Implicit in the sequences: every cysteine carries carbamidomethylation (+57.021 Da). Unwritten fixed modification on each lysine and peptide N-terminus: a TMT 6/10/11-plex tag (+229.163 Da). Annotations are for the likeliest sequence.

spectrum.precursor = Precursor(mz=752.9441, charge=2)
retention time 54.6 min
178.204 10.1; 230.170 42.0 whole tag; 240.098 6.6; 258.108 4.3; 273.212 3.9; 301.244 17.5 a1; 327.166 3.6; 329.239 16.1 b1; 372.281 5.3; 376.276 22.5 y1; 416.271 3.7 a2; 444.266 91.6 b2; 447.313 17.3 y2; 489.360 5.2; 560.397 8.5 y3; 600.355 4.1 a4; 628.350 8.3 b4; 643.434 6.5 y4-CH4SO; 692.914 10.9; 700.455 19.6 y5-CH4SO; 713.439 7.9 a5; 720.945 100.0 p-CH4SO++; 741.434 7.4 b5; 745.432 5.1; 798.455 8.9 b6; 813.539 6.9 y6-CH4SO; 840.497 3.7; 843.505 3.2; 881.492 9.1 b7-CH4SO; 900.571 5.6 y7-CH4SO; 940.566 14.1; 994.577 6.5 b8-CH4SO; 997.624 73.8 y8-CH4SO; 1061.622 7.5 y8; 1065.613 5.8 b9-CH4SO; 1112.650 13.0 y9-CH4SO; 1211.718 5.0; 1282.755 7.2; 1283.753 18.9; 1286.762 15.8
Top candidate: VDPSLGM[+15.9949]IAK (prob. 0.99)
Mods: oxidation on M7
Chemical formula: C61[13C]8H119N13[15N]2O19S
Intensity explained: 81%
Bonds covered: 8 of 9
Protein's organism: Mus musculus
Observed mass: 1503.874 Da

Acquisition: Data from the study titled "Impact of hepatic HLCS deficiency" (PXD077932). The sample comes from Mus musculus. Sample conditions: run type: fraction series; material: liver; genotype: Hlcs floxed; time: 24 h fasted; tmt mix: eGFP-injected control and iCre-injected Hlcs liver knockout; fraction: 6. Proteolytic enzyme: trypsin. Mass spectrometer Orbitrap Fusion Lumos, fragmentation HCD.